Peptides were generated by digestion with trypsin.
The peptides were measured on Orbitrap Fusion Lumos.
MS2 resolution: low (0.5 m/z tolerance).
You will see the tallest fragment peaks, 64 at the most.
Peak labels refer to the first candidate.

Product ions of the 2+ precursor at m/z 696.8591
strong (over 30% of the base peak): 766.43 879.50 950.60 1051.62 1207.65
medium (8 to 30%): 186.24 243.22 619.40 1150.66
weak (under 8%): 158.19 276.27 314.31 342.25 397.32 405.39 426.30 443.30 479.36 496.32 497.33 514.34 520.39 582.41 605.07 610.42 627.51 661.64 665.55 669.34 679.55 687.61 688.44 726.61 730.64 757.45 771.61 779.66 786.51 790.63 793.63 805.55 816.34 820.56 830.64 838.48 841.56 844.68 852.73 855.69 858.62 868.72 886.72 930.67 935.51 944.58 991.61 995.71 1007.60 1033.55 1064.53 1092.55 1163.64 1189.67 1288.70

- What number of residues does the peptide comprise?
  Its length is 13 residues.

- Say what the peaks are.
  [(1051.62, "y9"), (766.43, "y6"), (1207.65, "y11"), (879.50, "y7"), (950.60, "y8"), (243.22, "b3"), (186.24, "b2"), (1150.66, "y10"), (619.40, "y5"), (520.39, "y4"), (342.25, "b4"), (405.39, "y3"), (314.31, "a4"), (497.33, "b6-NH3"), (514.34, "b6"), (1033.55, "y9-H2O"), (496.32, "b6-H2O"), (276.27, "y2"), (443.30, "b5"), (426.30, "b5-NH3"), (627.51, "b7"), (610.42, "b7-NH3"), (1189.67, "y11-H2O"), (757.45, "b8-NH3")]

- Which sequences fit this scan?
  NAGVTAIFVDETR
Chance of being right: 99%